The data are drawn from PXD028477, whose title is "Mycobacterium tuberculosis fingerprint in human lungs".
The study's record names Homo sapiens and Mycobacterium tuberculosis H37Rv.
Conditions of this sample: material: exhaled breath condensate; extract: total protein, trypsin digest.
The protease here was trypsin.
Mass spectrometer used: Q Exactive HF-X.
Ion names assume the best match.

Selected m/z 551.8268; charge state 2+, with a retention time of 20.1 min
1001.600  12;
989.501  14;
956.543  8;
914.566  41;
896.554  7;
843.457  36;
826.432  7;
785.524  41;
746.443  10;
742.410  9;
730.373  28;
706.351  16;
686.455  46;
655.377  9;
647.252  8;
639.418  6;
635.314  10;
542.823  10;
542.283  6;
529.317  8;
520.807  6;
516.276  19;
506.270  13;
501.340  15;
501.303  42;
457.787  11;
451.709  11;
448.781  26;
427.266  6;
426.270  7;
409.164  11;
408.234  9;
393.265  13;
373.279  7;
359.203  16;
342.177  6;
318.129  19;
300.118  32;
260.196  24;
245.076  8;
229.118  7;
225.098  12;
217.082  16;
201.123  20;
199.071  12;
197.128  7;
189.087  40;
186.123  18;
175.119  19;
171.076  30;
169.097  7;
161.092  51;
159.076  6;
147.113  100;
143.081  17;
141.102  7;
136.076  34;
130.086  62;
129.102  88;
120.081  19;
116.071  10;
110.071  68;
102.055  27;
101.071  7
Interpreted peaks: 147.113 -> y1 | 260.196 -> y2 | 373.279 -> y3 | 501.340 -> y4 | 686.455 -> y5 | 785.524 -> y6 | 393.265 -> y6 2+ | 914.566 -> y7 | 457.787 -> y7 2+ | 1001.600 -> y8 | 501.303 -> y8 2+ | 189.087 -> b2 | 318.129 -> b3 | 730.373 -> b6 | 843.457 -> b7 | 956.543 -> b8 | 129.102 -> y1-H2O | 130.086 -> y1-NH3 | 896.554 -> y7-H2O | 448.781 -> y7-H2O 2+ | 171.076 -> b2-H2O | 300.118 -> b3-H2O | 826.432 -> b7-NH3 | 161.092 -> a2 | 542.823 -> parent-H2O 2+ | 199.071 -> SE-H2O internal | 201.123 -> EV-CO internal | 217.082 -> SE internal | 229.118 -> EV internal | 427.266 -> K[+57.0215]QL internal | 101.071 -> Imm-Q | 102.055 -> Imm-E
Likeliest peptide: TSEVK[+57.0215]QLIK (strong, 90%)
Modifications: carbamidomethylation on K5
Formula: C48H87N13O16
Theoretical neutral mass: 1101.6394 Da
Precursor mass error: -0.3 ppm
Backbone bonds with an ion: 8 of 8
Organism: Homo sapiens
Residues whose order the peaks leave open: none